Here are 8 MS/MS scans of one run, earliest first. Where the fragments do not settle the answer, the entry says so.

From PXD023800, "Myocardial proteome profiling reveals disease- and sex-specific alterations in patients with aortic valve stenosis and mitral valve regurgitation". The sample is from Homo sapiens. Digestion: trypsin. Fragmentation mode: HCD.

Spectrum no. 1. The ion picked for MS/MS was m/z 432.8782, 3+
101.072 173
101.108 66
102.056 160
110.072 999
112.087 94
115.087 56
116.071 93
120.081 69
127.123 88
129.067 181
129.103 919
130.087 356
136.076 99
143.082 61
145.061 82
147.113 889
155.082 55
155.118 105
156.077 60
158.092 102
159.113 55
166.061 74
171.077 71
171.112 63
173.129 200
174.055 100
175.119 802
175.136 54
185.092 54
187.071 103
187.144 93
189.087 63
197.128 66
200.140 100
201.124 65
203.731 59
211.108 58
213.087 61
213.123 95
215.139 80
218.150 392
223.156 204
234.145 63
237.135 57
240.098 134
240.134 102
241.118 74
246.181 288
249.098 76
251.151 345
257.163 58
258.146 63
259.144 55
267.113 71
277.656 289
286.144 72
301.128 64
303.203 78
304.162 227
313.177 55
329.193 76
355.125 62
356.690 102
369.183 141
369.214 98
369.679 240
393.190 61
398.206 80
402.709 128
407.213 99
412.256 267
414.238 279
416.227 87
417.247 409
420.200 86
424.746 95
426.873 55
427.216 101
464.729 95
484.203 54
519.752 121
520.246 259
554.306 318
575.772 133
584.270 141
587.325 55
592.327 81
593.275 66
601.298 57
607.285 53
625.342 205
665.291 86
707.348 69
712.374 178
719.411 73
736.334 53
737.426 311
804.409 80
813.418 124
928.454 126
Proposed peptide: KEQ[Ammonia-loss]DTSAHLER, 0.75
Peak annotations: 101.108 -> a1, 102.056 -> imm E, 110.072 -> imm H, 112.087 -> imm R-NH3, 158.092 -> y1-NH3, 175.119 -> y1, 185.092 -> b3++, 240.134 -> b2-H2O, 241.118 -> b2-NH3, 258.146 -> b2, 277.656 -> y4++, 304.162 -> y2, 313.177 -> y5++, 356.690 -> y6++, 369.183 -> b3, 398.206 -> y7-H2O++, 407.213 -> y7++, 417.247 -> y3, 426.873 -> parent-H2O+++, 464.729 -> y8++, 484.203 -> b4, 520.246 -> y9++, 554.306 -> y4, 625.342 -> y5, 712.374 -> y6, 813.418 -> y7, 928.454 -> y8

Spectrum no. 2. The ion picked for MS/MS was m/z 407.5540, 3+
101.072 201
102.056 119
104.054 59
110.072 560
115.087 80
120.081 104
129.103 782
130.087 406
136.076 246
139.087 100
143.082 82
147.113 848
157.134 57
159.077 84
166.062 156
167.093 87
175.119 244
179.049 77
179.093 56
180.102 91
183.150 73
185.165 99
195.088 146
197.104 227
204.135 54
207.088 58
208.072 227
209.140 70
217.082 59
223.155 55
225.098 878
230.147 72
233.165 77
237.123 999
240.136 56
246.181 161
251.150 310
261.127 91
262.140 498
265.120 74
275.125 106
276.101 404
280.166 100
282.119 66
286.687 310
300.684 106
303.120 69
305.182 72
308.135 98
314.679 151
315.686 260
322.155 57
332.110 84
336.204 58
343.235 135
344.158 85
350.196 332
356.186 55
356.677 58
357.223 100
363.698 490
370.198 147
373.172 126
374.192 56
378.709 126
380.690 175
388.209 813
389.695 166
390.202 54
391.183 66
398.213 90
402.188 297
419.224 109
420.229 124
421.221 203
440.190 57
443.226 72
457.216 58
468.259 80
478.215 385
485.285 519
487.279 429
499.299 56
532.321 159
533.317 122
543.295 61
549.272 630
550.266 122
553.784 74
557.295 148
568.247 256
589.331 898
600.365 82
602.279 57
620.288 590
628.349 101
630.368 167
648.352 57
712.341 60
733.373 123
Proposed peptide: LHHVLAASEDK isolated at M+1, 0.99
Peak annotations: 102.056 -> imm E, 110.072 -> imm H, 129.103 -> y1-H2O, 130.087 -> y1-NH3, 147.113 -> y1, 223.155 -> a2, 251.150 -> b2, 262.140 -> y2, 300.684 -> b5++, 332.110 -> internal SED, 336.204 -> b6++, 370.198 -> b3-H2O, 373.172 -> y3-H2O, 374.192 -> internal HHV, 388.209 -> b3, 391.183 -> y3, 478.215 -> y4, 487.279 -> b4, 553.784 -> y10++, 600.365 -> b5, 602.279 -> y6-H2O, 620.288 -> y6, 733.373 -> y7

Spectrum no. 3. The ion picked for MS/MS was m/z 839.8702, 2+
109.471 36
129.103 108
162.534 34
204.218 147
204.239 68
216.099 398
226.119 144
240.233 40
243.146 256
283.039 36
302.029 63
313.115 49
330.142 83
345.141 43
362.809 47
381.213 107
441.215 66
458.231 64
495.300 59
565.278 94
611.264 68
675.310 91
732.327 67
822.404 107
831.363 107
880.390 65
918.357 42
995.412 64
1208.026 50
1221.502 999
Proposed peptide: SQNKPEDEADEW[Trp->Kynurenin]AR, 0.35
Peak annotations: 216.099 -> b2, 243.146 -> internal NK, 313.115 -> b3-NH3, 330.142 -> b3, 441.215 -> b4-NH3, 458.231 -> b4, 565.278 -> y4, 611.264 -> y10++, 675.310 -> y11++, 732.327 -> y12++, 831.363 -> parent-NH3++, 880.390 -> y7, 995.412 -> y8, 1221.502 -> y10

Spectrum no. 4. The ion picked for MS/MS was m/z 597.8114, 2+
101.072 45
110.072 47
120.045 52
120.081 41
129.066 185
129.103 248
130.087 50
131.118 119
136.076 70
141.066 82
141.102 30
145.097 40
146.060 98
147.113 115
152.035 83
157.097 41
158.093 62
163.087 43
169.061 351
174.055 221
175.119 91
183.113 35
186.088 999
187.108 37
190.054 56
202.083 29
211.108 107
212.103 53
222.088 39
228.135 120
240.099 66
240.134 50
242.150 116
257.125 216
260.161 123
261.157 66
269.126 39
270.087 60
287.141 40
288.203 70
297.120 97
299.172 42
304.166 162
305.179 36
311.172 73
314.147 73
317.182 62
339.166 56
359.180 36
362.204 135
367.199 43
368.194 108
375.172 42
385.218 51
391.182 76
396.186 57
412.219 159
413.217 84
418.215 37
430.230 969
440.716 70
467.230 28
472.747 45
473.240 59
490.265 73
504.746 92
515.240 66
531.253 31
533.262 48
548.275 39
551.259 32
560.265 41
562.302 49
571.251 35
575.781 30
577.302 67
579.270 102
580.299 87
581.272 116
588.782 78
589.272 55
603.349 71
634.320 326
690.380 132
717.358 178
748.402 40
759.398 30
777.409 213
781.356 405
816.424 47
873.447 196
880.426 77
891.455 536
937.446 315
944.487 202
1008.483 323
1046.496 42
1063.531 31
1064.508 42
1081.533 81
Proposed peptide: IW[Trp->Kynurenin]NSSLQTNK, 0.90
Peak annotations: 101.072 -> imm Q, 129.103 -> y1-H2O, 130.087 -> y1-NH3, 147.113 -> y1, 261.157 -> y2, 304.166 -> b2, 362.204 -> y3, 418.215 -> b3, 473.240 -> y4-NH3, 490.265 -> y4, 603.349 -> y5, 690.380 -> y6, 759.398 -> y7-H2O, 777.409 -> y7, 873.447 -> y8-H2O, 891.455 -> y8, 1063.531 -> y9-H2O, 1064.508 -> y9-NH3, 1081.533 -> y9

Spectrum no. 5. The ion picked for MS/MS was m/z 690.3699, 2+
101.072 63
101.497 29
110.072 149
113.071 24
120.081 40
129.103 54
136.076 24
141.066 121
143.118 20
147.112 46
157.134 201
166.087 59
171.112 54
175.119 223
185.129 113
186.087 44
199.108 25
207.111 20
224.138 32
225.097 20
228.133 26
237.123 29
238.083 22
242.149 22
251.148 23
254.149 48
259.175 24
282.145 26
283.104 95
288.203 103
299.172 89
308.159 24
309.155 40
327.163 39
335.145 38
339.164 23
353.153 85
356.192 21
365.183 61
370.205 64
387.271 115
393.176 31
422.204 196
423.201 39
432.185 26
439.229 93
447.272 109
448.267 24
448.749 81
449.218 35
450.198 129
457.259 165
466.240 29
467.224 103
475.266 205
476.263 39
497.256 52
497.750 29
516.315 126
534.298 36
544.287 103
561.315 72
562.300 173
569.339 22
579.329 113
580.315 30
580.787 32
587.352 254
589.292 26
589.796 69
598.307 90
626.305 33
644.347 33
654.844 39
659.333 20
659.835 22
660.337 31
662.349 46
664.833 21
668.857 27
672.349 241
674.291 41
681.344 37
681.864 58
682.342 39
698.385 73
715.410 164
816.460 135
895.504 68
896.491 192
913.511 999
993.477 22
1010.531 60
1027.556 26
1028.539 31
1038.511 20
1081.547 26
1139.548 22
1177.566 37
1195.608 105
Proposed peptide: ALGQN[Ammonia-loss]PTQAEVLR, 0.60; else ALGQ[Ammonia-loss]NPTQAEVLR, 0.15
Same sequence; the site is what is uncertain.
Peak annotations (best match): 101.072 -> imm Q, 143.118 -> internal LG-CO, 157.134 -> a2, 171.112 -> internal LG, 175.119 -> y1, 185.129 -> b2, 186.087 -> internal GQ, 199.108 -> internal PT, 224.138 -> b3-H2O, 242.149 -> b3, 283.104 -> internal GQN[Ammonia-loss], 288.203 -> y2, 299.172 -> internal LGQ, 370.205 -> b4, 387.271 -> y3, 439.229 -> a5, 448.749 -> y8-NH3++, 449.218 -> b5-H2O, 450.198 -> b5-NH3, 457.259 -> y8++, 467.224 -> b5, 497.256 -> y9-NH3++, 516.315 -> y4, 569.339 -> y5-H2O, 587.352 -> y5, 589.796 -> y11-NH3++, 598.307 -> y11++, 654.844 -> y12++, 698.385 -> y6-NH3, 715.410 -> y6, 816.460 -> y7, 895.504 -> y8-H2O, 896.491 -> y8-NH3, 913.511 -> y8, 1010.531 -> y9, 1195.608 -> y11

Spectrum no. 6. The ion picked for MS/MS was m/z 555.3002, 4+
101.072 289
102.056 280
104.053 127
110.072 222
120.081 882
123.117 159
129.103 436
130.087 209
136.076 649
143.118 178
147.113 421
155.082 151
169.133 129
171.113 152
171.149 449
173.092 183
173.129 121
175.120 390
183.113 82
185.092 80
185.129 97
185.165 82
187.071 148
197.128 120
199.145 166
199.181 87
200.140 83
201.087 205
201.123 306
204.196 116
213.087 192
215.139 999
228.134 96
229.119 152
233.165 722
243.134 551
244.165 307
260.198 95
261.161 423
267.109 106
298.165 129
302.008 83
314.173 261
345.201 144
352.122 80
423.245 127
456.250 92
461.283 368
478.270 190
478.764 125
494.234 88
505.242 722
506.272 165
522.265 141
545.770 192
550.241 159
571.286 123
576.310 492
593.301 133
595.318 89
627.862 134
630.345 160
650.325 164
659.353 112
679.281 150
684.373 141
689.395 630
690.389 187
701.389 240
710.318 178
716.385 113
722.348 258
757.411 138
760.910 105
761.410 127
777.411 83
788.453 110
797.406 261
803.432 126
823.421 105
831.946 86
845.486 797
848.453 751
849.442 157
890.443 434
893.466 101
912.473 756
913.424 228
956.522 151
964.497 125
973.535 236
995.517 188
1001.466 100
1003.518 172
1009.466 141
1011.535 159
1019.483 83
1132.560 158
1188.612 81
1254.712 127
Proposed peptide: LEAELAAHEPAIQGVLDT[Formyl]GKK, 0.80; else LEAELAAHEPAIQGVLDTGK[Formyl]K, 0.10
Same sequence; the site is what is uncertain.
Peak annotations (best match): 101.072 -> imm Q, 102.056 -> imm E, 110.072 -> imm H, 129.103 -> y1-H2O, 130.087 -> y1-NH3, 147.113 -> y1, 215.139 -> a2, 243.134 -> b2, 314.173 -> b3, 345.201 -> y6++, 423.245 -> y8++, 478.270 -> y9-H2O++, 478.764 -> y9-NH3++, 522.265 -> b10-H2O++, 627.862 -> y12++, 659.353 -> y19+++, 689.395 -> y6, 760.910 -> y14++, 761.410 -> y14++ isotope, 788.453 -> y7, 823.421 -> y16-NH3++, 831.946 -> y16++, 845.486 -> y8, 956.522 -> y9-NH3, 973.535 -> y9, 1132.560 -> b11, 1254.712 -> y12

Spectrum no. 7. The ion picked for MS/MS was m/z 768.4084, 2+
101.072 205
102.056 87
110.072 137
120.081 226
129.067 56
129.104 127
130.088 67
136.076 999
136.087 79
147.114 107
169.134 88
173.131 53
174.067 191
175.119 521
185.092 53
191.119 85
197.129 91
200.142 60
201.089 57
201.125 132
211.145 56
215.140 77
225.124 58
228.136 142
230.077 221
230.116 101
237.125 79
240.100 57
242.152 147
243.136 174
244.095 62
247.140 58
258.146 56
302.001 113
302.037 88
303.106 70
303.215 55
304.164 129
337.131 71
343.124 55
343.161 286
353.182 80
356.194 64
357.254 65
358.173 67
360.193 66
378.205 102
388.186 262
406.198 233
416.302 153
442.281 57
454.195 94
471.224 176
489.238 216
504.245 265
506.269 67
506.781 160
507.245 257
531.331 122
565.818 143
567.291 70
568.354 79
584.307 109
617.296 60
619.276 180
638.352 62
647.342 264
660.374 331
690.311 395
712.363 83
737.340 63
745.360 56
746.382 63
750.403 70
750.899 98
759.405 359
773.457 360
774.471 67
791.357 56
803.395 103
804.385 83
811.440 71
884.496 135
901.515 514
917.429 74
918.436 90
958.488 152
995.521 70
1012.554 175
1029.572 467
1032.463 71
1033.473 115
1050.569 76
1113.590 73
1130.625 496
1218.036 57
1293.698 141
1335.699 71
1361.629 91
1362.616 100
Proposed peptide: [Formyl]-LTYTQQLEDLKR, 0.80; else LT[Formyl]YTQQLEDLKR, 0.05
Same sequence; the site is what is uncertain.
Peak annotations (best match): 101.072 -> imm Q, 102.056 -> imm E, 136.076 -> imm Y, 175.119 -> y1, 215.140 -> a2, 225.124 -> b2-H2O, 230.116 -> internal TQ, 242.152 -> internal QL, 243.136 -> b2, 303.215 -> y2, 358.173 -> internal TQQ, 378.205 -> a3, 388.186 -> b3-H2O, 406.198 -> b3, 416.302 -> y3, 489.238 -> b4-H2O, 506.781 -> y8-NH3++, 507.245 -> b4, 531.331 -> y4, 565.818 -> y9++, 617.296 -> b5-H2O, 638.352 -> y10-H2O++, 647.342 -> y10++, 660.374 -> y5, 745.360 -> b6-H2O, 759.405 -> parent-H2O++, 773.457 -> y6, 884.496 -> y7-NH3, 901.515 -> y7, 1012.554 -> y8-NH3, 1029.572 -> y8, 1113.590 -> y9-NH3, 1130.625 -> y9, 1293.698 -> y10

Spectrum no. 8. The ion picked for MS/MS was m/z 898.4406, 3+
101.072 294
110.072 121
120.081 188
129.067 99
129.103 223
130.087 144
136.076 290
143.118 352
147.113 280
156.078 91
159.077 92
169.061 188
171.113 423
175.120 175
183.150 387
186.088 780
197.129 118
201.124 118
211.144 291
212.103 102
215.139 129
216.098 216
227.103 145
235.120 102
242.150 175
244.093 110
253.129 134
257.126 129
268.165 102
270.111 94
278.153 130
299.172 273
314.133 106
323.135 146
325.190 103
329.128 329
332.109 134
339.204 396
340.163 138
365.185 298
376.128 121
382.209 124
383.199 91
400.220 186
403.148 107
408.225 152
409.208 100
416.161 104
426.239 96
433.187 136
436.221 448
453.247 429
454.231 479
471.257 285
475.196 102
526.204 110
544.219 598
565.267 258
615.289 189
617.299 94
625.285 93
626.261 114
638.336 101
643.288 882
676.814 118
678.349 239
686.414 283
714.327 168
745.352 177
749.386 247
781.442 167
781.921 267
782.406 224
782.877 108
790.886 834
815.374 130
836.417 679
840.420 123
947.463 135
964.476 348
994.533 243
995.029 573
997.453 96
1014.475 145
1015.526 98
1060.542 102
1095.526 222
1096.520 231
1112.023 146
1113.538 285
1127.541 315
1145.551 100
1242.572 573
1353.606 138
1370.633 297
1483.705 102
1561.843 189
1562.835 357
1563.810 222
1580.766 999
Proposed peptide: GQLTAPAC[Carbamidomethyl]SQVPLQDYQSALEASMK, 0.99
Peak annotations: 101.072 -> imm Q, 129.103 -> y1-H2O, 130.087 -> y1-NH3, 136.076 -> imm Y, 147.113 -> y1, 159.077 -> internal SA, 169.061 -> b2-NH3, 183.150 -> internal PL-CO, 186.088 -> b2, 197.129 -> internal VP, 211.144 -> internal PL, 215.139 -> internal LT, 216.098 -> internal SQ, 242.150 -> internal QL, 244.093 -> internal QD, 278.153 -> y2, 299.172 -> b3, 325.190 -> internal QVP, 329.128 -> internal PAC[Carbamidomethyl], 339.204 -> internal PLQ, 365.185 -> y3, 376.128 -> internal C[Carbamidomethyl]SQ, 382.209 -> b4-H2O, 400.220 -> b4, 416.161 -> internal PAC[Carbamidomethyl]S, 436.221 -> y4, 453.247 -> b5-H2O, 454.231 -> b5-NH3, 471.257 -> b5, 475.196 -> internal C[Carbamidomethyl]SQV, 544.219 -> internal PAC[Carbamidomethyl]SQ, 565.267 -> y5, 643.288 -> internal PAC[Carbamidomethyl]SQV, 676.814 -> y12-H2O++, 678.349 -> y6, 745.352 -> internal PLQDYQ, 749.386 -> y7, 790.886 -> y14++, 836.417 -> y8, 840.420 -> y15++, 964.476 -> y9, 997.453 -> b10-NH3, 1014.475 -> b10, 1095.526 -> b11-H2O, 1096.520 -> b11-NH3, 1112.023 -> y20++, 1113.538 -> b11, 1127.541 -> y10, 1242.572 -> y11, 1353.606 -> y12-NH3, 1370.633 -> y12, 1483.705 -> y13, 1580.766 -> y14